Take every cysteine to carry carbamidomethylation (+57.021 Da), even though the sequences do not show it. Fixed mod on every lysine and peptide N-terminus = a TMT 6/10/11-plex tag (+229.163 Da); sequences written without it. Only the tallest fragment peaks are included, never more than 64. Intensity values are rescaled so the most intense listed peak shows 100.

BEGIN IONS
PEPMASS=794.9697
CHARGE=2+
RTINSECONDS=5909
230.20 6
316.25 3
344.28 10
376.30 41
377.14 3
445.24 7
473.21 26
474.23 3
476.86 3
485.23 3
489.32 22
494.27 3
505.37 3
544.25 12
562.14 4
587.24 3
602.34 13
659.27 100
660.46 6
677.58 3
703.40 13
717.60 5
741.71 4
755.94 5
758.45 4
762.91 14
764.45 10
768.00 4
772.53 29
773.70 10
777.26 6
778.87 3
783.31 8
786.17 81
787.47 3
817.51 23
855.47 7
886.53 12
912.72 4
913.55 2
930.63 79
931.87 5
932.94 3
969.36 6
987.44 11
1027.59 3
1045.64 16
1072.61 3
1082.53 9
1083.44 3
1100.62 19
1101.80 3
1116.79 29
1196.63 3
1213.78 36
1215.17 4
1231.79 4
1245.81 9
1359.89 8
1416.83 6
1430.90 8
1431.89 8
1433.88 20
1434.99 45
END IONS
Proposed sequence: NEADINTLIK
How sure: 99%
Mass error: +0.7 ppm
Share of listed intensity explained: 75%
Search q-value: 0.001
Source protein: Nascent polypeptide-associated complex subunit alpha (PAPYR_5623, A0ABQ8UHE0)
Protein positions: 175-184
Protein's organism: Paratrimastix pyriformis
Observed mass: 1587.925 Da
Order not shown by the fragments: none
What each peak is:
a1	316.25
b1	344.28
y1	376.30
y1 M+1	377.14
a2	445.24
b2	473.21
b2 M+1	474.23
y2	489.32
b3	544.25
y3	602.34
b4	659.27
b4 M+1	660.46
y4	703.40
b5	772.53
b5 M+1	773.70
p-H2O++	786.17
y5	817.51
b6	886.53
y6-H2O	912.72
y6	930.63
b7-H2O	969.36
b7	987.44
y7-H2O	1027.59
y7	1045.64
a8	1072.61
b8-H2O	1082.53
b8	1100.62
b8 M+1	1101.80
y8	1116.79
b9-NH3	1196.63
b9	1213.78
y9	1245.81

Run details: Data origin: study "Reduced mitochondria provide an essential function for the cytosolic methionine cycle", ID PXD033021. The biological material was derived from Paratrimastix pyriformis. Recorded for this sample: material: cells; tmt channels: differential centrifugation subcellular fractions (LOPIT). The peptides result from digestion with trypsin. Acquisition details: instrument Orbitrap Fusion, fragmentation CID. Fragment tolerance: 0.5 m/z.